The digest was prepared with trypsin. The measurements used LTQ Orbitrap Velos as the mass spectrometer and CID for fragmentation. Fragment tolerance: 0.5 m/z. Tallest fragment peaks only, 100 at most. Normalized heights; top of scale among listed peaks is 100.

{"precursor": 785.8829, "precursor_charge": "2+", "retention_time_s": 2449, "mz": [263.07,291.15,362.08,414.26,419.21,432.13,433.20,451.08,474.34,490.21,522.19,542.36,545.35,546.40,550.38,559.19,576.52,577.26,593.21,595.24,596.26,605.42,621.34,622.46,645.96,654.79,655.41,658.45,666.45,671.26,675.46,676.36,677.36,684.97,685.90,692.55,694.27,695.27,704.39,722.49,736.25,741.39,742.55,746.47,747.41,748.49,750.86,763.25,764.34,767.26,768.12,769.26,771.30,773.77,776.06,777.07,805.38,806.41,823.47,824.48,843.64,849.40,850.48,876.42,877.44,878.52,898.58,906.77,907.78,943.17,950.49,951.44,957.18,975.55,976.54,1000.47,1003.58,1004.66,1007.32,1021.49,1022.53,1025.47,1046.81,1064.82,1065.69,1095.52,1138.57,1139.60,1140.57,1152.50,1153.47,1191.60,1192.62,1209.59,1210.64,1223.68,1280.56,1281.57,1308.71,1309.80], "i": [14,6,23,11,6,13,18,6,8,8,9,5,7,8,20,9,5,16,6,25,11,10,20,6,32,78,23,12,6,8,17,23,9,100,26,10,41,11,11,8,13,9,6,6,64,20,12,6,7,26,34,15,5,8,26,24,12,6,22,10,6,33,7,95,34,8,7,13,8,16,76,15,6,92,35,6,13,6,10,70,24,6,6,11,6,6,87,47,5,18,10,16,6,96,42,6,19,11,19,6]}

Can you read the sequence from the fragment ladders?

From precursor m/z 785.8829 and charge 2+, the neutral mass comes to 1569.751 Da.

y series read C-terminus first; origin at water plus a proton (19.018):
y(n) 291.15: +272.13 = a gap (residues unknown)
y(n) 433.20: +142.05 = tentatively A + A
y(n) 546.40: +113.20 = L/I
y(n) 675.46: +129.06 = E
y(n) 849.40: +173.94 = C(+71.04)
y(n) 950.49: +101.09 = T
y(n) 1021.49: +71.00 = A
y(n) 1152.50: +131.01 = M
y(n) 1209.59: +57.09 = G
y(n) 1308.71: +99.12 = V
Step from the final y ion to the whole peptide (MH+): 262.05 = a gap that may be D + F, or D + M(+15.99), or M + M, or V + Y (this step gives no order)

The b-ion series, read from the N-terminus, with a start of 1.007 (one proton):
b2 263.07: +262.06 = a gap that may be D + F, or D + M(+15.99), or M + M, or V + Y (this step gives no order)
b(n) 419.21: +156.14 = a gap that may be R, or G + V (this step gives no order)
b(n) 550.38: +131.17 = M
b(n) 621.34: +70.96 = A
b(n) 722.49: +101.15 = T
b(n) 1025.47: +302.98 = a gap that may be C(+71.04) + E, or F + R, or M(+15.99) + R (this step gives no order)
b(n) 1138.57: +113.10 = L/I
b(n) 1280.56: +141.99 = tentatively A + A
Gap from the last b ion to MH+ - H2O: 272.19 = a gap (residues unknown)

That gives [262.06]VGMATC[+71.0371]EL[141.99][272.13]; these steps do not settle the rest. L = Leu or Ile.

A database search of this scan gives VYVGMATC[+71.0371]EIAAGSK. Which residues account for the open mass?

VY weighs 262.132, for the gap of 262.06.
AA weighs 142.074, for the gap of 141.99.
GSK weighs 272.148, for the gap of 272.13.
Total: 1569.753 Da calculated, 1569.751 Da from the precursor.

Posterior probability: 99%
Assigned peaks: y3 291.15, y5 433.20, y6 546.40, y7 675.46, y8 849.40, y9 950.49, y10 1021.49, y11 1152.50, y12 1209.59, y12^2 605.42, y13 1308.71, y13^2 654.79, b2 263.07, b4 419.21, b5 550.38, b6 621.34, b7 722.49, b9 1025.47, b10 1138.57, b12 1280.56, b7-H2O 704.39, a5 522.19, y4 or b3 362.08, b11-H2O or y12-H2O 1191.60, b6+i 622.46, y8+i 850.48, y9+i 951.44, y10+i 1022.53, b10+i 1139.60, y11+i 1153.47, y12+i 1210.64, b12+i 1281.57, y13+i 1309.80